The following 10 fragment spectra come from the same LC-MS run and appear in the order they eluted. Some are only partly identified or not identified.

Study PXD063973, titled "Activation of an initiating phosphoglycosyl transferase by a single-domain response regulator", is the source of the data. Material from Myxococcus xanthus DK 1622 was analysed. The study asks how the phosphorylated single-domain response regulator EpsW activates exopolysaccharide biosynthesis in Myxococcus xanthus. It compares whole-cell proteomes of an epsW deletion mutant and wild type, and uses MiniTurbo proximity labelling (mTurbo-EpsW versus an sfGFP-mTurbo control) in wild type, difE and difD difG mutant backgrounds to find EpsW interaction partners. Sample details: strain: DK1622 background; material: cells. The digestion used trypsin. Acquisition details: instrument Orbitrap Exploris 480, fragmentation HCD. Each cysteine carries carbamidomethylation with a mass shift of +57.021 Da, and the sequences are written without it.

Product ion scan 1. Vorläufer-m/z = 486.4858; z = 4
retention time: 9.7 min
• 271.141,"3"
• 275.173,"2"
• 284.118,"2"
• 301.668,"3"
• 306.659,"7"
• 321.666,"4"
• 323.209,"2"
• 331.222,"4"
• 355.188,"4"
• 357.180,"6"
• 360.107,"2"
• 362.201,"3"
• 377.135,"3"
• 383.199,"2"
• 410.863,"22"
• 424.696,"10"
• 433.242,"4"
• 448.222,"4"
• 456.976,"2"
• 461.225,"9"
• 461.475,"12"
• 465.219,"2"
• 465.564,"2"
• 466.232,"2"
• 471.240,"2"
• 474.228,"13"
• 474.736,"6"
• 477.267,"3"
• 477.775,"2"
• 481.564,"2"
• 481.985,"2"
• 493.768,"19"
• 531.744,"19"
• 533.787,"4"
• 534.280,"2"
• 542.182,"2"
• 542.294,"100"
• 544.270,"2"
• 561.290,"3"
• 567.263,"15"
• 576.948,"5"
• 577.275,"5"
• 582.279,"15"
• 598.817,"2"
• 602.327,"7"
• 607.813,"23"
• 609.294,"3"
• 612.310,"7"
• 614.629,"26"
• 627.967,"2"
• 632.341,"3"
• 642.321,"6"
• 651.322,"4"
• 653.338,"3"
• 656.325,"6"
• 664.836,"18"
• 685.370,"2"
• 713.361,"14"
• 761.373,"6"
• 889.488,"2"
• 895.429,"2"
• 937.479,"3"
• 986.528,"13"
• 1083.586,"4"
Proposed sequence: TPSRAEAPADVASEDDRR (confidence 99%)
Formula: C77H127N27O32
Calculated monoisotopic mass: 1941.9140 Da
Mass error: +0.0 ppm
Intensity explained: 38%
Protein match: Calcineurin-like phosphoesterase domain-containing protein (MXAN_4186, Q1D4R2)
Stretches of unproven order: S3-E6, A12-D16
Annotation: 321.666 b6++, 331.222 y2, 357.180 b7++, 410.863 y11+++, 424.696 y7++, 461.225 y17++++, 461.475 y17++++ iso1, 465.219 y8-H2O++, 474.228 y8++, 481.985 prec-H2O++++, 531.744 y9++, 567.263 y10++, 582.279 y16+++, 612.310 PSRAEA internal, 614.629 y17+++, 642.321 b6, 713.361 b7
Likely interfering peptide: MNMPPKEAQASQK [z=3] - 275.173 y2, 362.201 y3, 433.242 y4, 632.341 y6, 986.528 y9, 1083.586 y10

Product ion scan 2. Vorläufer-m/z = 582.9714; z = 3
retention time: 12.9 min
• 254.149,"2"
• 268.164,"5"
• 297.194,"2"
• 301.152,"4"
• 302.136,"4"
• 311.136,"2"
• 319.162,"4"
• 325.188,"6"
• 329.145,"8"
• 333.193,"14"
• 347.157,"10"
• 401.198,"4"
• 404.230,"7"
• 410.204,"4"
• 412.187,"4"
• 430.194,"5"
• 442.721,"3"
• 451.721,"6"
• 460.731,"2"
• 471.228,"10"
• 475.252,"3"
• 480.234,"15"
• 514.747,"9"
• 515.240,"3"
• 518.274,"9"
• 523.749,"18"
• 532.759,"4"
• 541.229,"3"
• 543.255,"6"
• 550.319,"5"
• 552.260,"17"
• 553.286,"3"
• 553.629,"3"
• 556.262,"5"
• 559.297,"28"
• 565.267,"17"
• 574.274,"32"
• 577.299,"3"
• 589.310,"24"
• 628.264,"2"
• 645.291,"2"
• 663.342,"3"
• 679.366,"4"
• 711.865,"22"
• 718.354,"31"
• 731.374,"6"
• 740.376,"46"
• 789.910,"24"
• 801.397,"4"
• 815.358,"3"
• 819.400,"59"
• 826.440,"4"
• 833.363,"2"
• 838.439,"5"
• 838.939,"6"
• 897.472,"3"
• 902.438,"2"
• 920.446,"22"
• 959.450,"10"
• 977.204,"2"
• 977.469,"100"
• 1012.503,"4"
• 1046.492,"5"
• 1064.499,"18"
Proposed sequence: APVGPGGAKDAFETSSKK (confidence 99%)
Formula: C76H123N21O26
Calculated monoisotopic mass: 1745.8948 Da
Mass error: -1.4 ppm
Intensity explained: 31%
Protein match: Uncharacterized protein (MXAN_2454, Q1D9J9)
Stretches of unproven order: G6-K9, T14-K18
Annotation: 254.149 PVG internal, 268.164 b3, 297.194 a4, 325.188 b4, 404.230 b5-H2O, 518.274 b7-H2O, 550.319 y5, 559.297 y17+++, 577.299 prec-NH3+++, 589.310 b8-H2O, 663.342 y13++, 679.366 y6, 711.865 y14++, 731.374 y15-H2O++, 740.376 y15++, 789.910 y16++, 826.440 y7, 838.439 y17++, 838.939 y17++ iso1, 897.472 y8, 1012.503 y9

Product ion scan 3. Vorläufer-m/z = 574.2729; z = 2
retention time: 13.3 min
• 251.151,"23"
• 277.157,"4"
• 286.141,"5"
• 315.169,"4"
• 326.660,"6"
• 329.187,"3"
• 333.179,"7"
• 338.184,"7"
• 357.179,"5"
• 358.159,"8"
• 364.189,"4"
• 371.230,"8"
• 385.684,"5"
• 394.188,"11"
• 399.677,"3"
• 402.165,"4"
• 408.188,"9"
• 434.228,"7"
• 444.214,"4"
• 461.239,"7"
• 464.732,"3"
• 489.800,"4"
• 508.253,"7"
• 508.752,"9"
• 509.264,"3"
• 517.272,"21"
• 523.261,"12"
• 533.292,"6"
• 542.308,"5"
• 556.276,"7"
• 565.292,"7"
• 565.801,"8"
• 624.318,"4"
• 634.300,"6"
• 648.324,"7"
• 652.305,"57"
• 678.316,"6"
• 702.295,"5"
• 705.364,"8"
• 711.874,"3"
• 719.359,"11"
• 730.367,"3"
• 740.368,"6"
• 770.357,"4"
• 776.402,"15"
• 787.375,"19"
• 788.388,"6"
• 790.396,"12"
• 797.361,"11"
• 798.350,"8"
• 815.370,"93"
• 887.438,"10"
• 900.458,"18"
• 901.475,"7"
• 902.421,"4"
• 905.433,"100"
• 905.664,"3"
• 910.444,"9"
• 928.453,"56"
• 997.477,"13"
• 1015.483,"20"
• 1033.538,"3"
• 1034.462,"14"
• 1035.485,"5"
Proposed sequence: LEDAADVATDK (confidence 90%)
Formula: C47H78N12O21
Calculated monoisotopic mass: 1146.5404 Da
Mass error: -8.0 ppm
Intensity explained: 23%
Protein match: FtsH ternary system domain-containing protein (MXAN_2899, Q1D8B3)
Stretches of unproven order: A8-K11
Annotation: 286.141 ADV internal, 357.179 AADV internal, 358.159 b3, 434.228 y4, 444.214 y9-H2O++, 533.292 y5, 648.324 y6, 719.359 y7, 790.396 y8, 905.433 y9, 1034.462 y10
Likely interfering peptide: LKEAMLNEAK [z=2] - 371.230 b3, 461.239 y4, 705.364 y6, 776.402 y7, 1033.538 y9

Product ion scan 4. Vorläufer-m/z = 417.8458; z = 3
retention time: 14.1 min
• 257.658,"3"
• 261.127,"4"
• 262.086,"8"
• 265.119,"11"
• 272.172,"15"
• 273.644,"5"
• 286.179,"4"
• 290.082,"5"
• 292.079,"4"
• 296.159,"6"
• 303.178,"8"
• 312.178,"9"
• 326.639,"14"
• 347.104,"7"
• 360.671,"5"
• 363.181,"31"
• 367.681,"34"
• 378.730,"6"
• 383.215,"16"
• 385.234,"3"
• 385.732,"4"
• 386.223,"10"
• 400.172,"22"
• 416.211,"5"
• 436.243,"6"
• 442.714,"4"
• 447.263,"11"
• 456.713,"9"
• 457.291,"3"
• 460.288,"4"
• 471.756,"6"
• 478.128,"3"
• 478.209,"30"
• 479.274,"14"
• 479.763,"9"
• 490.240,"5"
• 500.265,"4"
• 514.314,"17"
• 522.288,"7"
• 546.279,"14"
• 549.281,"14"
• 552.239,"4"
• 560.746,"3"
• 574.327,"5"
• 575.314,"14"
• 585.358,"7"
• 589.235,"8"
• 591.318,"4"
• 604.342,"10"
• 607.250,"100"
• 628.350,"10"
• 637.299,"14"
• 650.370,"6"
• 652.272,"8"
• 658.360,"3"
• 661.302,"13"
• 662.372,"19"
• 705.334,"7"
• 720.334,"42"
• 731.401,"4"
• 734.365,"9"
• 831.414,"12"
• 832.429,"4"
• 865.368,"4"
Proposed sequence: MCEGLDYAHR (confidence 90%)
Formula: C51H78N16O17S2
Calculated monoisotopic mass: 1250.5172 Da
Mass error: -1.3 ppm
Intensity explained: 12%
Protein match: Serine/threonine protein kinase (MXAN_5696, Q1D0I9)
Stretches of unproven order: G4-L5, H9-R10
Annotation: 273.644 y4++, 292.079 b2, 312.178 y2, 383.215 y3, 416.211 y7++, 546.279 y4, 560.746 y9++, 661.302 y5, 831.414 y7

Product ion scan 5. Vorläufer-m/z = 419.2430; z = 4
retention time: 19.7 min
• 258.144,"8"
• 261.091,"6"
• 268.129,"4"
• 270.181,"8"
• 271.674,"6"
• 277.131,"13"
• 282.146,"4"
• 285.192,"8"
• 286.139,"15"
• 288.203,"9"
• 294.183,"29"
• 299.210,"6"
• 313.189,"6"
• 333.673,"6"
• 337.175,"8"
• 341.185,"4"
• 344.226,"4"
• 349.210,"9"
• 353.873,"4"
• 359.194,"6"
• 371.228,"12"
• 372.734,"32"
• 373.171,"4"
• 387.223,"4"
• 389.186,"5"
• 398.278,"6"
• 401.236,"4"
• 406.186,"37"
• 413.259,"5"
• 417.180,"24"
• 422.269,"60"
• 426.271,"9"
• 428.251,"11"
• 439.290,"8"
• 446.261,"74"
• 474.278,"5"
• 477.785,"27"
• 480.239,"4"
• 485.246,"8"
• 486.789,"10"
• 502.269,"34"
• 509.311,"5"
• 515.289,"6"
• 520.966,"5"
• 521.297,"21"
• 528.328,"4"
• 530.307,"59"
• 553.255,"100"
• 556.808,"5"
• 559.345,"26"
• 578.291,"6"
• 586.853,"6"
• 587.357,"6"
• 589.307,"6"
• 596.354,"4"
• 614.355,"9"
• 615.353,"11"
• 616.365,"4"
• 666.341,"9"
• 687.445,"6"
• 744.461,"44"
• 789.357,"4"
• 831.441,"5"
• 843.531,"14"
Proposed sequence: LKEMISEVGKIPTTK (confidence 99%)
Formula: C74H132N18O23S
Calculated monoisotopic mass: 1672.9433 Da
Mass error: -0.3 ppm
Intensity explained: 61%
Protein match: Polyketide synthase type I (MXAN_4300, Q1D4E8)
Stretches of unproven order: K2-E3, T13-K15
Annotation: 258.144 KE internal, 261.091 EM internal, 268.129 EVG-H2O internal, 285.192 VGK internal, 286.139 EVG internal, 299.210 GKI internal, 344.226 y6++, 349.210 y3, 353.873 y10+++, 371.228 b3, 372.734 y7++, 373.171 SEVG internal, 389.186 KEM internal, 398.278 VGKI internal, 413.259 y8-H2O++, 422.269 y8++, 428.251 y4-H2O, 446.261 y4, 474.278 a4, 477.785 y9-H2O++, 485.246 b4-NH3, 486.789 y9++, 502.269 b4, 520.966 y14+++, 521.297 y10-H2O++, 530.307 y10++, 559.345 y5, 586.853 y11++, 587.357 a5, 615.353 b5, 687.445 y6, 744.461 y7, 843.531 y8

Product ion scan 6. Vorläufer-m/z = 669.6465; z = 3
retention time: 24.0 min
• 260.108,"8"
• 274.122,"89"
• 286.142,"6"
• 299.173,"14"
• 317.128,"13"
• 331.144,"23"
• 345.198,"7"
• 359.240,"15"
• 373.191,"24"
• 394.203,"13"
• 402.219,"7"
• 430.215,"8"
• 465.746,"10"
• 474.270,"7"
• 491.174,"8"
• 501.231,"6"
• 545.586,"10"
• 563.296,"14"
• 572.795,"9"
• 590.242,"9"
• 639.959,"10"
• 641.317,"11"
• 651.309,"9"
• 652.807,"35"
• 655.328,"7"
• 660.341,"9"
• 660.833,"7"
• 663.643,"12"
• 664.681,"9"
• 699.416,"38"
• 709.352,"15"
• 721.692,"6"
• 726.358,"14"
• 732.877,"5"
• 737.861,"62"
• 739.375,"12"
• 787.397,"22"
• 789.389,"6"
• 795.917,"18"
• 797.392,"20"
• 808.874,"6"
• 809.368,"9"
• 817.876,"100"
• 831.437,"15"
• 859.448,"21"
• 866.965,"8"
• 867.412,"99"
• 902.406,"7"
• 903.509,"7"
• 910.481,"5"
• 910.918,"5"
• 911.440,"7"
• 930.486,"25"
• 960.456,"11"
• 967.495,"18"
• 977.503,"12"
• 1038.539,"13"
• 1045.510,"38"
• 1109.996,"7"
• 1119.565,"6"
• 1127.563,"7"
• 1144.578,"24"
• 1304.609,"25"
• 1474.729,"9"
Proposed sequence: CIVCGLCVDACPKDAIR (confidence 99%)
Formula: C81H139N25O26S4
Calculated monoisotopic mass: 2005.9206 Da
Mass error: -1.5 ppm
Intensity explained: 69%
Protein match: NADH-quinone oxidoreductase subunit I (nuoI, Q1D8T0)
Stretches of unproven order: C1-I2, P12-K13, A15-R17
Annotation: 260.108 VC internal, 274.122 b2, 286.142 VDA internal, 317.128 VCG internal, 331.144 CGL internal, 345.198 a3, 359.240 y3, 373.191 b3, 430.215 IVCG internal, 465.746 y8++, 474.270 y4, 491.174 CGLC internal, 545.586 y14+++, 572.795 y10++, 590.242 b5, 652.807 y11++, 663.643 prec-H2O+++, 699.416 y6, 709.352 y12++, 737.861 y13++, 808.874 y14-H2O++, 809.368 y14-NH3++, 817.876 y14++, 859.448 y7, 867.412 y15++, 930.486 y8, 1045.510 y9, 1127.563 y10-NH3, 1144.578 y10, 1304.609 y11, 1474.729 y13

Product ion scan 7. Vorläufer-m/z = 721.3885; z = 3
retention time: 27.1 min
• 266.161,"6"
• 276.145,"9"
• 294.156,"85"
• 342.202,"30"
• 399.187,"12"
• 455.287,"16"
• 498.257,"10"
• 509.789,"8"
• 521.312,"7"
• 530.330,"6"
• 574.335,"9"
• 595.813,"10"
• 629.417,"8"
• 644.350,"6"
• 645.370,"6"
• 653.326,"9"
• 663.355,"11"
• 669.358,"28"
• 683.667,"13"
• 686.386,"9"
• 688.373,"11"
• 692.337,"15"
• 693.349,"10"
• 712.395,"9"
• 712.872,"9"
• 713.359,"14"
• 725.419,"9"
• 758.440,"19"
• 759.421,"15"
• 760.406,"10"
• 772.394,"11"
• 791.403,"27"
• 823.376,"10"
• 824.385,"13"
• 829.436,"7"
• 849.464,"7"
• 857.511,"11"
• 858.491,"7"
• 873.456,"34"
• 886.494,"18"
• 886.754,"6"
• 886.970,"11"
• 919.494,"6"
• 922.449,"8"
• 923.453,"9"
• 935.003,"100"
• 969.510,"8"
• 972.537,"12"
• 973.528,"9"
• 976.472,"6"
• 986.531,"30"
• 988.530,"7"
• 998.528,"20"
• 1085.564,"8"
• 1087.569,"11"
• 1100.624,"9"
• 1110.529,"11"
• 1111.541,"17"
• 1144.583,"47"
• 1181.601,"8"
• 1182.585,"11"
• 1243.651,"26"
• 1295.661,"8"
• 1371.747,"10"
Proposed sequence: VGHPSDVVKVGDDVEVEILR (confidence 99%)
Formula: C94H156N26O32
Calculated monoisotopic mass: 2161.1379 Da
Mass error: +2.7 ppm
Intensity explained: 53%
Protein match: Ribosomal protein S1 family protein (MXAN_3559, Q1D6H1)
Stretches of unproven order: V1-G2, P4-V7, E15-V16, E17-R20
Annotation: 266.161 a3, 276.145 b3-H2O, 294.156 b3, 342.202 VEI internal, 399.187 PSDV internal, 455.287 VEIL internal, 498.257 PSDVV internal, 509.789 b10++, 530.330 y4, 595.813 b12++, 653.326 b13++, 669.358 y18+++, 692.337 b7, 758.440 y6, 791.403 b8, 857.511 y7, 919.494 b9, 935.003 y17++, 972.537 y8, 1087.569 y9, 1144.583 y10, 1243.651 y11, 1371.747 y12

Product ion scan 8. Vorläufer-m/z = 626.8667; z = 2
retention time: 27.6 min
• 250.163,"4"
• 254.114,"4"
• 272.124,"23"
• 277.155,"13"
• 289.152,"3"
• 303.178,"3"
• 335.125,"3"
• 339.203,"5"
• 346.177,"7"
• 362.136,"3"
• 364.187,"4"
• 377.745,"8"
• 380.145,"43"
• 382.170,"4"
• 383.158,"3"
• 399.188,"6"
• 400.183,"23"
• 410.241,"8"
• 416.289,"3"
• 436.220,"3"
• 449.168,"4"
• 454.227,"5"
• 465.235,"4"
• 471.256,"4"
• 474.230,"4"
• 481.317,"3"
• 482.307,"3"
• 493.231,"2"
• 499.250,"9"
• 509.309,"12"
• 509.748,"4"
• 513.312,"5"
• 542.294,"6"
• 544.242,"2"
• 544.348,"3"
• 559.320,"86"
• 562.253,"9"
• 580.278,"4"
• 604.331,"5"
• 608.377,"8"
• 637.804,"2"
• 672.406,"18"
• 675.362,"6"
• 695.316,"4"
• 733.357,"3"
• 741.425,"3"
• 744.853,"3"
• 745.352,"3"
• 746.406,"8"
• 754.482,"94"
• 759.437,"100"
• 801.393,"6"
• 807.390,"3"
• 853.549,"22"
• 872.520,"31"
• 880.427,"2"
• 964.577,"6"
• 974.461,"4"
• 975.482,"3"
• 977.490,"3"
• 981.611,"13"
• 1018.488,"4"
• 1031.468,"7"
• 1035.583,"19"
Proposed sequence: DGVQVPLQAVVK (confidence 90%)
Formula: C56H97N15O17
Calculated monoisotopic mass: 1251.7187 Da
Mass error: +0.1 ppm
Intensity explained: 35%
Protein match: Uncharacterized protein (MXAN_0816, Q1DE44)
Stretches of unproven order: D1-V3, P6-L7, A9-K12
Annotation: 254.114 b3-H2O, 272.124 b3, 339.203 PLQ internal, 377.745 y7++, 382.170 b4-H2O, 383.158 b4-NH3, 400.183 b4, 410.241 PLQA internal, 416.289 y4, 471.256 a5, 499.250 b5, 509.309 PLQAV internal, 544.348 y5, 608.377 PLQAVV internal, 754.482 y7, 853.549 y8, 964.577 y9-NH3, 981.611 y9

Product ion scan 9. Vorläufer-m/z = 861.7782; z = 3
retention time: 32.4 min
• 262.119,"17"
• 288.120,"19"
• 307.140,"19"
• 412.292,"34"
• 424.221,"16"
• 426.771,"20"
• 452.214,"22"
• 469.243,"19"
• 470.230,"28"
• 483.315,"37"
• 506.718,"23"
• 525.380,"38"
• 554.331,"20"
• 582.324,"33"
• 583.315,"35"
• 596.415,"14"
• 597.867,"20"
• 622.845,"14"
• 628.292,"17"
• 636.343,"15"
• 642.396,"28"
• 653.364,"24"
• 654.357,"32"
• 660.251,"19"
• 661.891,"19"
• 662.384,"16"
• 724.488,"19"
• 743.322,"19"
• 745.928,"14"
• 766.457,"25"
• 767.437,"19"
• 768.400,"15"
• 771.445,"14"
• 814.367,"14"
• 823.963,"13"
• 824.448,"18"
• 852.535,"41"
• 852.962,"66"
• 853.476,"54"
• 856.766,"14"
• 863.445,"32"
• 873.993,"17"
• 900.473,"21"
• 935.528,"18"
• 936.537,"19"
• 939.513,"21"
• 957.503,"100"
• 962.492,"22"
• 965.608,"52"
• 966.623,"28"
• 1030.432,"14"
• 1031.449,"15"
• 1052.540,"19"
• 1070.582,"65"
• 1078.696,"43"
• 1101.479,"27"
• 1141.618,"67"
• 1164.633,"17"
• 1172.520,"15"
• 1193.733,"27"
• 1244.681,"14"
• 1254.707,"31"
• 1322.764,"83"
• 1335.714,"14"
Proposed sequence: KALVIAQQLLDEPASSVADDASEAAA (confidence 90%)
Formula: C110H183N29O42
Calculated monoisotopic mass: 2582.3075 Da
Mass error: +2.0 ppm
Intensity explained: 30%
Protein match: Response regulator FrzS (frzS, Q1D4U9)
Stretches of unproven order: K1-V4, P13-A14, S15-A26
Annotation: 288.120 ASE internal, 412.292 b4, 426.771 b8++, 483.315 b9++, 525.380 b5, 596.415 b6, 653.364 b12-NH3++, 661.891 b12++, 745.928 b14++, 823.963 b16-H2O++, 824.448 b16-NH3++, 852.535 b8, 873.993 b17-NH3++, 965.608 b9, 1078.696 b10, 1193.733 b11, 1322.764 b12

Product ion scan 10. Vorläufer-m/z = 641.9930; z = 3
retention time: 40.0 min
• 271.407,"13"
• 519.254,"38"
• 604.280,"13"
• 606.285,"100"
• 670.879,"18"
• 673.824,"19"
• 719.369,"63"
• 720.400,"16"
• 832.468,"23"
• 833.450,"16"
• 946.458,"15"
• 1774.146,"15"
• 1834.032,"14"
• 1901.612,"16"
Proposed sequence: QDALTTLDSFLLSGESAR (confidence 60%); alternatively something unlisted (confidence 40%)
Annotation: 519.254 y5, 606.285 y6, 719.369 y7, 832.468 y8